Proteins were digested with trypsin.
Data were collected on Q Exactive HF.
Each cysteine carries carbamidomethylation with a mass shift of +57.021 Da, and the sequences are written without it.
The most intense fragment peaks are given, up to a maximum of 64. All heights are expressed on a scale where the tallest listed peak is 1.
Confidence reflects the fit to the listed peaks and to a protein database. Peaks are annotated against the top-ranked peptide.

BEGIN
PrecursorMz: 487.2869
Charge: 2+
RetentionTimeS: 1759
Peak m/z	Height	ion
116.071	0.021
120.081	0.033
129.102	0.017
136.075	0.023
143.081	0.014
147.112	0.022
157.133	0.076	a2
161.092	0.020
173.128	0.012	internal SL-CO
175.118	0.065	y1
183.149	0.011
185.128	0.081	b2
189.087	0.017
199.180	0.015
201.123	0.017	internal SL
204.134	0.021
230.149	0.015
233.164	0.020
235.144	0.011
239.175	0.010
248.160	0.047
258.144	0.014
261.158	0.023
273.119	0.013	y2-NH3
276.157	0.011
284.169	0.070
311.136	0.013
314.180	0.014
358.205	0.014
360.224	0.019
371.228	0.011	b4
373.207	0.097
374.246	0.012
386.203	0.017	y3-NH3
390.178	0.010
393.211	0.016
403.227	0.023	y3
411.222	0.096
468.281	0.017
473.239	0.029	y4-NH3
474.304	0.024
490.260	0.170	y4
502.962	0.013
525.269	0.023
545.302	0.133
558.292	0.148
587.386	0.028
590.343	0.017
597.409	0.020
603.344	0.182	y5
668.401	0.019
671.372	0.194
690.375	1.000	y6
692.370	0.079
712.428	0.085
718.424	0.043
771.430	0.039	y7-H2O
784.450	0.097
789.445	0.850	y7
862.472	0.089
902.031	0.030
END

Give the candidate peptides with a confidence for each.
ALVSLSLDR (0.99)

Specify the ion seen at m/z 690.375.
m/z 690.375 represents y6, namely the last 6 residues (SLSLDR), charge 1+.

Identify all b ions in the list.
b2 and b4.

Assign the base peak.
The ion y6 gives the peak at m/z 690.375; it corresponds to the last 6 residues (SLSLDR), charge 1+.